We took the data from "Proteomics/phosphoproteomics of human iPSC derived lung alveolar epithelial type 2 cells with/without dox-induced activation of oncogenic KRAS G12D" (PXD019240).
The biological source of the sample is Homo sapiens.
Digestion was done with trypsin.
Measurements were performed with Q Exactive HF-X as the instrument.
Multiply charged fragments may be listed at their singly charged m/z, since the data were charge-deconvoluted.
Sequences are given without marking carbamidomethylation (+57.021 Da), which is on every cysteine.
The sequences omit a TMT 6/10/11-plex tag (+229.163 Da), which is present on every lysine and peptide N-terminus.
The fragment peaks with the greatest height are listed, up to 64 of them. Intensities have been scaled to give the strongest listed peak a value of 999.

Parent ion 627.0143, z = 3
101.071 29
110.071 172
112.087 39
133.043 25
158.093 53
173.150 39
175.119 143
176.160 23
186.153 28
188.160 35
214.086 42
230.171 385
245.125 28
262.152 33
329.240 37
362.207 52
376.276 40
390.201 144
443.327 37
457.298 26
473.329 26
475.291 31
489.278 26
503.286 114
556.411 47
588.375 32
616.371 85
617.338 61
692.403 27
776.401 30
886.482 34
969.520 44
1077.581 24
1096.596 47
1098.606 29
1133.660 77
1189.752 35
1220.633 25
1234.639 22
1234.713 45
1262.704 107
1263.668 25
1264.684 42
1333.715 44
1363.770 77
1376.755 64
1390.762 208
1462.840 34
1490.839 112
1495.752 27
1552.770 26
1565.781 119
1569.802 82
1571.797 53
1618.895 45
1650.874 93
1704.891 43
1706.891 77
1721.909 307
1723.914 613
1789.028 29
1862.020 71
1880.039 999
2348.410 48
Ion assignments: y(1)+ = 175.119, y(2)+ = 262.152, y(4)+ = 489.278, y(5)+ = 617.338, y(8)+ = 1263.668, y(9)+ = 1376.755, b(1)+ = 390.201, b(2)+ = 503.286, b(3)+ = 616.371, b(4)+ = 776.401, b(5)+ = 1133.660, b(6)+ = 1262.704, b(7)+ = 1390.762, y(1)-NH3+ = 158.093, y(2)-NH3+ = 245.125, a(1)+ = 362.207, a(2)+ = 475.291, a(3)+ = 588.375, a(6)+ = 1234.713, imm(Q) = 101.071, imm(R-NH3) = 112.087, imm(C(cam)) = 133.043, cleaved tag = 230.171
Possible identities:
1. CLICKEQVQSR | secure, 99%
Theoretical neutral mass: 1878.0221 Da | Share of listed intensity explained: 33% | Source protein: E3 ubiquitin-protein ligase MIB1 (MIB1, Q86YT6) | Protein positions: 850-860 | Organism: Homo sapiens | Neutral mass: 1878.021 Da